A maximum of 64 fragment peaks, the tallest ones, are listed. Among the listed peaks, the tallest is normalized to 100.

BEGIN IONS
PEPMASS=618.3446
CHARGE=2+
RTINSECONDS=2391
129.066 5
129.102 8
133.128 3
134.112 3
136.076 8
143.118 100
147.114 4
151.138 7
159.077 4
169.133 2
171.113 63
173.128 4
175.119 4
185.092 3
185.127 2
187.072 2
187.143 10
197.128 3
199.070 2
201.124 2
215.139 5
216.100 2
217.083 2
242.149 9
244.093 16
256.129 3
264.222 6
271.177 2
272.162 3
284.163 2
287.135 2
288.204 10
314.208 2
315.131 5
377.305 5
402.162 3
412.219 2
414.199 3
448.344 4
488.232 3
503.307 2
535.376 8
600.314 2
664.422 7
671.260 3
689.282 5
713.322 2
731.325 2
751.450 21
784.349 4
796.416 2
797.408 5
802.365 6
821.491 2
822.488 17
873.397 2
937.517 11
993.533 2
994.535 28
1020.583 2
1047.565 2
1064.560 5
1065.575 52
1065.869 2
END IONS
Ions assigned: y1+ 151.138, y2+ 264.222, y3+ 377.305, y4+ 448.344, y5+ 535.376, y6+ 664.422, y7+ 751.450, y8+ 822.488, y9+ 937.517, y10+ 994.535, y11+ 1065.575, b2+ 171.113, b3+ 242.149, b5+ 414.199, y1-H2O+ 133.128, y1-NH3+ 134.112, y11-H2O+ 1047.565, a2+ 143.118, internal-AG 129.066, internal-AS 159.077, internal-AL 185.127, internal-DA 187.072, internal-SE-H2O 199.070, internal-SE 217.083, internal-AGD 244.093, internal-SAL 272.162, internal-AGDA 315.131
Proposed peptides:
* AVAGDASESALLK[+4.0251] - 0.99
Formula: C52H86[2H]4N14O20 | Precursor mass error: +3.2 ppm | Share of listed intensity explained: 74% | Bond coverage: 11 of 12 | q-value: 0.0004 | Protein match: Sodium/potassium-transporting ATPase subunit alpha-1 (ATP1A1, P05023) | Organism: Homo sapiens

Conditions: The sample under study is from Homo sapiens. Conditions of this sample: strain: HAP1; material: cells; dose: 5 µM; time: 4 hours; extract: diGly (ubiquitin remnant) peptide enrichment. The protease here was trypsin. The spectra come from Q Exactive Plus, and fragmentation was by HCD.